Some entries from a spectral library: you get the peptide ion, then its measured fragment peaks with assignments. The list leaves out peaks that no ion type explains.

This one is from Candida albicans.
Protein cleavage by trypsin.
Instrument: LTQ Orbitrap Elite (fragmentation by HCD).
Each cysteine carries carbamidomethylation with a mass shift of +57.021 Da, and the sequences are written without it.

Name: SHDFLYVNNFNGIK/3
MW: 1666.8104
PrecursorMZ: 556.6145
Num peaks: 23
110.072 17 imm. H
120.082 42 imm. F
129.103 19 y1-H2O
130.087 12 y1-NH3
136.077 100 imm. Y
143.119 10 int. GI-CO
147.114 20 y1
171.114 10 int. GI
225.100 20 b2
229.095 5 int. NN
253.095 5 int. HD
317.220 7 y3
340.127 21 b3
431.264 8 y4
459.200 7 a4
487.196 24 b4
572.286 7 a5
578.335 7 y5
600.278 26 b5
692.377 8 y6
763.345 13 b6
789.394 7 y7-NH3
806.420 16 y7
Estimated confidence: 99%